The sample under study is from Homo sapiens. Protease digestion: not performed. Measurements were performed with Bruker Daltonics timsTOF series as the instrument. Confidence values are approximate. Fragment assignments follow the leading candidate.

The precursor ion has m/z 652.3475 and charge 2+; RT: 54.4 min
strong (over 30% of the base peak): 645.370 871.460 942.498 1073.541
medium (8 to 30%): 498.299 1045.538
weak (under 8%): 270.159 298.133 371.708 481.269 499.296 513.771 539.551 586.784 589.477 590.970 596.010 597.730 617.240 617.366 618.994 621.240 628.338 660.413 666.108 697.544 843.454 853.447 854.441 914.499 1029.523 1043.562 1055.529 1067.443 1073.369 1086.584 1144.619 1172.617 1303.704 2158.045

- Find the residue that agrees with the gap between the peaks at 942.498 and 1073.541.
  Gap of 131.043 observed, consistent with residue mass 131.040 for methionine (M).

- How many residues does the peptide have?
  Residue count: 11.

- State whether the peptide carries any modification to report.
  The answer is no.

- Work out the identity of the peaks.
  498.299 = b4, 645.370 = b5, 371.708 = b6²⁺, 871.460 = b7, 942.498 = b8, 1073.541 = b9, 1172.617 = b10, 481.269 = b4-NH3, 628.338 = b5-NH3, 853.447 = b7-H2O, 854.441 = b7-NH3, 1055.529 = b9-H2O, 617.366 = a5, 914.499 = a8, 1045.538 = a9, 1144.619 = a10, 1303.704 = p, 298.133 = int. PEA, 499.296 = b4 M+1

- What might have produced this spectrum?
  RLLDFPEAMVL - 99%

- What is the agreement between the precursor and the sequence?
  Calculated m/z 652.3576 implies an error of -15.4 ppm.

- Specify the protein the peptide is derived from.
  Cullin-9 (CUL9, Q8IWT3), residues 1021 to 1031.